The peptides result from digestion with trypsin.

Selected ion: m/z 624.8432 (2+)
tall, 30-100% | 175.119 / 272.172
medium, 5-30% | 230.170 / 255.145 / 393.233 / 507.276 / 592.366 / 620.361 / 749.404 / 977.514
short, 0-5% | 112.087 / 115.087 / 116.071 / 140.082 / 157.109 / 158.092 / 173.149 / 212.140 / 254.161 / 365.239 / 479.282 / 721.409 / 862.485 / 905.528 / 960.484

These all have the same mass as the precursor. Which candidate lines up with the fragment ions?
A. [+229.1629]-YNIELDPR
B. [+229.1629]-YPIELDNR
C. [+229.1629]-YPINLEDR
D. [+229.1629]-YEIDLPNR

A, [+229.1629]-YNIELDPR. The b and y ion matches total 8 for A, 2 for B, 2 for C and 2 for D.

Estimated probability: 0.99
Assignments: 112.087 = imm. R-NH3; 157.109 = y1-H2O; 158.092 = y1-NH3; 175.119 = y1; 230.170 = cleaved tag; 254.161 = y2-H2O; 255.145 = y2-NH3; 272.172 = y2; 365.239 = a1; 393.233 = b1; 479.282 = a2; 507.276 = b2; 592.366 = a3; 620.361 = b3; 721.409 = a4; 749.404 = b4; 862.485 = b5; 960.484 = b6-NH3; 977.514 = b6